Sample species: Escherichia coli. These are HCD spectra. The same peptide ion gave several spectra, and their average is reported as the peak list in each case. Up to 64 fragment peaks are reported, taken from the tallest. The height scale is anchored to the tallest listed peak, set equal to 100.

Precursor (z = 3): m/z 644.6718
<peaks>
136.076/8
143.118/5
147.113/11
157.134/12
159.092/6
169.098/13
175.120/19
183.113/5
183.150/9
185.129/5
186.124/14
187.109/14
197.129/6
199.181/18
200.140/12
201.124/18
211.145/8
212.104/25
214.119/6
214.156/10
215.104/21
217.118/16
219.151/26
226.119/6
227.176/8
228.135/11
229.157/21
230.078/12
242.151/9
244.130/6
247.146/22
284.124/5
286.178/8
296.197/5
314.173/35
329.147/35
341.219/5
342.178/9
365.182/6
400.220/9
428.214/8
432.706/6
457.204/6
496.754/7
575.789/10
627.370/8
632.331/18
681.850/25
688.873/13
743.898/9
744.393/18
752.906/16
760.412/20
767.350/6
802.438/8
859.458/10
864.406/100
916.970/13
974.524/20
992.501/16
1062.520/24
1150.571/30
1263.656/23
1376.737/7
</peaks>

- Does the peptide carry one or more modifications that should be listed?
  None to report.

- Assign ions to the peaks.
  y1 +R at 175.120 | y3(2+) +FE at 226.119 | y6 +ANM at 767.350 | y7 +P at 864.406 | y7(2+) at 432.706 | y8 +K at 992.501 | y8(2+) at 496.754 | y10 +SA at 1150.571 | y10(2+) at 575.789 | y11 +L at 1263.656 | y11(2+) at 632.331 | y12 +I at 1376.737 | y12(2+) at 688.873 | y13(2+) +Q at 752.906 | y14(2+) +V at 802.438 | y15(2+) +N at 859.458 | y16(2+) +D at 916.970 | b2 +VD at 215.104 | b3 +N at 329.147 | b4 +V at 428.214 | y13-18(2+) at 743.898 | y13-17(2+) at 744.393 | a2 at 187.109 | a4 at 400.220 | internal PA at 169.098 | internal LS-18 at 183.113 | internal NV-28 at 186.124 | internal IL-28 at 199.181 | internal AK at 200.140 | internal LS at 201.124 | internal NV at 214.119 | internal QI-28 at 214.156 | internal IL at 227.176 | internal VQ at 228.135 | internal DN at 230.078 | internal QI at 242.151 | internal VQI at 341.219 | internal NVQ at 342.178 | internal DNVQ at 457.204

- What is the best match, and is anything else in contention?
  VDNVQILSAKPANMFER
Est. probability: 99%

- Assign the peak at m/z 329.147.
  The peak at m/z 329.147 belongs to b3, i.e. the first 3 residues (VDN), charge 1+.

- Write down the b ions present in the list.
  b2, b3 and b4.

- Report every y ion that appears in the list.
  y1, y3, y6, y7, y8, y10, y11, y12, y13, y14, y15 and y16.

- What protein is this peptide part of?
  Protein TonB (tonB, P02929), residues 188 to 204.